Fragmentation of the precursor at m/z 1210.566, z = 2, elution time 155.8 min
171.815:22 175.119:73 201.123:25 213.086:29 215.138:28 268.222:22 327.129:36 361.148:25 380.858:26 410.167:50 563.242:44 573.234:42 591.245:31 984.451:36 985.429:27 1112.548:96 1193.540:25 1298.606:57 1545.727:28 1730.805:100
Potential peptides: {"PDGGTYVGEFVADKFEGQGQYR": "90%"}
Mods: none
Molecular formula: C108H154N28O36
Calculated monoisotopic mass: 2419.1081 Da
Matched intensity: 75%
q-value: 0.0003
Source protein: Flagellar radial spoke protein 1 (RSP1, Q27YU0)
Residues: 618-639
Species: Chlamydomonas reinhardtii
Precursor neutral mass: 2419.117 Da
Termini: one end was not made by the enzyme
Ion assignments: 175.119 y1 | 984.451 y8 | 1112.548 y9 | 1298.606 y11 | 1730.805 y15 | 213.086 b2 | 327.129 b4 | 591.245 b6 | 1193.540 b12 | 410.167 b5-H2O | 573.234 b6-H2O | 563.242 a6

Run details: Source organism: Chlamydomonas reinhardtii. Recorded for this sample: strain: M32; genotype: wild type; material: isolated cilia. Digest: trypsin. Mass spectrometer: Q Exactive HF. Fragmentation method: HCD.